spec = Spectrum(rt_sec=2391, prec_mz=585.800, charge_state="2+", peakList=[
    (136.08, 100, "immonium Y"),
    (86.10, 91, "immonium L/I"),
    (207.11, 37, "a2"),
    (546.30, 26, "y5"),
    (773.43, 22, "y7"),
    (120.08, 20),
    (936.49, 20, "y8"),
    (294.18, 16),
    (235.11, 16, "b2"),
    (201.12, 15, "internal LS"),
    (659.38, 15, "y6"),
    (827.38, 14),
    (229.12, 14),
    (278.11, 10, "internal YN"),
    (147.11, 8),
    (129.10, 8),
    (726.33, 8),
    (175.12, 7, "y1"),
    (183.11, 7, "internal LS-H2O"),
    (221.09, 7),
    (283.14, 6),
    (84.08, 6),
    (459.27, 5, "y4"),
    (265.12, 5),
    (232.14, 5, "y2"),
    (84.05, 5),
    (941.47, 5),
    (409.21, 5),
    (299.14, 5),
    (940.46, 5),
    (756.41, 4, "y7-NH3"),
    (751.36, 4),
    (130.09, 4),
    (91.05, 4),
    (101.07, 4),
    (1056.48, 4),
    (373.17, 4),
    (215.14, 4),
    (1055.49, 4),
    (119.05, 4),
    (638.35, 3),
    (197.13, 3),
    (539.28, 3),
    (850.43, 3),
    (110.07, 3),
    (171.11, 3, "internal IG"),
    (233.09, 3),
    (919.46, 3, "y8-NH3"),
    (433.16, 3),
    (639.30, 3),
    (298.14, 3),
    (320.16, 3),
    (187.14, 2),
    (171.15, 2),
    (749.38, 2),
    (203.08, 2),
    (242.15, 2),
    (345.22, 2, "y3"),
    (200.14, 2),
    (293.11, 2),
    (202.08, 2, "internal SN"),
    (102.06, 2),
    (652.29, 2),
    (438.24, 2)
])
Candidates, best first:
* AYYNLSNIGR (0.99)
Elemental formula: C52H79N15O16; Calculated monoisotopic mass: 1169.5829 Da; Precursor neutral mass: 1169.585 Da; Order not fixed by the main ion series: A1-Y2

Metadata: The sample was digested using trypsin. The experiment used HCD for fragmentation.